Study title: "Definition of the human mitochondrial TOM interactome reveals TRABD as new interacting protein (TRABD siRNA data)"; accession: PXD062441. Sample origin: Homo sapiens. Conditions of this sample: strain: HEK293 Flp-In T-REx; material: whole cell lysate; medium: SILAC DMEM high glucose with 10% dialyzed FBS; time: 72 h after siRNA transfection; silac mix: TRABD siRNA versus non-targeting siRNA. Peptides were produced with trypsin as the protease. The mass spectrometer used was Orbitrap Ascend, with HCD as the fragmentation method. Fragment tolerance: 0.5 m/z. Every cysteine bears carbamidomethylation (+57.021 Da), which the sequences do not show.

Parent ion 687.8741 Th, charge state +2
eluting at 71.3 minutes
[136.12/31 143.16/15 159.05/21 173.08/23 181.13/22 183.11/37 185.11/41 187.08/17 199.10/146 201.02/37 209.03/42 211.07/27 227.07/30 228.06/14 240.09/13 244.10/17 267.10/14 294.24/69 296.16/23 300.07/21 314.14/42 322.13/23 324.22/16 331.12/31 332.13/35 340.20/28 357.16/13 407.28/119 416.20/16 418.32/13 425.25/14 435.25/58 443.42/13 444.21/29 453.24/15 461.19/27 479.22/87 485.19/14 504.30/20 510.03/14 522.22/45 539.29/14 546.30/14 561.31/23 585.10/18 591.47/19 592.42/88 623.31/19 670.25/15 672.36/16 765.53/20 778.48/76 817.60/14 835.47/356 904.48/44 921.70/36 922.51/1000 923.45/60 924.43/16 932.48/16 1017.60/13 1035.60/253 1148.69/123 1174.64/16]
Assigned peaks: 159.05 imm. W, 185.11 y1, 199.10 a2, 209.03 b2-H2O, 227.07 b2, 314.14 y2-H2O, 322.13 b3-H2O, 332.13 y2, 340.20 b3, 435.25 b4-H2O, 461.19 y3-H2O, 479.22 y3, 522.22 b5-H2O, 592.42 y4, 765.53 b7-H2O, 778.48 y5, 835.47 y6, 904.48 y7-H2O, 922.51 y7, 923.45 y7 iso1, 1035.60 y8, 1148.69 y9
Possible sequences:
* EPLISGWLFFR[Label:13C(6)15N(4)] (confidence 99%)
Precursor mass error: -2.5 ppm
Explained intensity: 73%
Bond coverage: 9 of 10
Order taken from the database: E1-P2